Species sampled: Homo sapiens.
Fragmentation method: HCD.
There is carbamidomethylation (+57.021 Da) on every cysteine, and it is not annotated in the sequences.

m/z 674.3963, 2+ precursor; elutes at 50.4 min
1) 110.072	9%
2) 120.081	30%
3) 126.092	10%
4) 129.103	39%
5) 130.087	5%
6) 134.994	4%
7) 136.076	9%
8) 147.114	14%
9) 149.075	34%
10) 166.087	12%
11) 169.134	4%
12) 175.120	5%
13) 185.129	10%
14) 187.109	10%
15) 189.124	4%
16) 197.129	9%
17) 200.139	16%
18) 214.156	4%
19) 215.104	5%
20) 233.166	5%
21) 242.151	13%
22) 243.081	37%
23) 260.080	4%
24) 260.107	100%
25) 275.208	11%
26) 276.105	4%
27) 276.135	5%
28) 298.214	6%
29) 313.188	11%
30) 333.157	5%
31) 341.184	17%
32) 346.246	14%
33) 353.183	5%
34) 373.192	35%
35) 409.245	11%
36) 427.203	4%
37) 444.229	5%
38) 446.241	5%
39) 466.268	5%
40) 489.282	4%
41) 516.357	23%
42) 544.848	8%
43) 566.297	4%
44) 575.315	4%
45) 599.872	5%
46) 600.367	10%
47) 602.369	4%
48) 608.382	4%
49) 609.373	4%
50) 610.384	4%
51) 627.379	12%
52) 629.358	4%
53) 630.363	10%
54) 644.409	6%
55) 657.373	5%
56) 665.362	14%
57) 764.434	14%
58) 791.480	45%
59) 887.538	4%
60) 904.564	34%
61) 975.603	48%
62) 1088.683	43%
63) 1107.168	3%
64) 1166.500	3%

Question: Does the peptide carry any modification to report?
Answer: No modifications to list.

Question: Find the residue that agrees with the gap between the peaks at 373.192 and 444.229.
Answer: The spacing comes out at 71.037. That corresponds to alanine (A), residue mass 71.037.

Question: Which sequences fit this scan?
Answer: MQLALFQGIAKK
Probability: 0.99
Also possible: -

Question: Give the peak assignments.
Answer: 120.081: Imm-F, 129.103: y1-H2O, 130.087: y1-NH3, 147.114: y1, 185.129: LA internal, 200.139: AK internal, 214.156: QL-CO internal, 242.151: QL internal, 243.081: b2-NH3, 260.107: b2, 275.208: y2, 276.135: FQ internal, 298.214: LAL internal, 313.188: QLA internal, 333.157: FQG internal, 346.246: y3, 373.192: b3, 427.203: b4-NH3, 444.229: b4, 446.241: LFQG internal, 516.357: y5, 544.848: y10 2+, 600.367: y11-NH3 2+, 627.379: y6-NH3, 644.409: y6, 791.480: y7, 887.538: y8-NH3, 904.564: y8, 975.603: y9, 1088.683: y10

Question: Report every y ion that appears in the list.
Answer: y1, y2, y3, y5, y6, y7, y8, y9 and y10.

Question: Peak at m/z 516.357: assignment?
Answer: Identity of m/z 516.357: y5 - the last 5 residues (GIAKK), charge 1+.

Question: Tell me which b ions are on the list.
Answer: b2, b3 and b4.

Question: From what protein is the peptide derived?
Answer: Peptidylprolyl isomerase domain and WD repeat-containing protein 1 (PPWD1, Q96BP3), residues 401 to 412.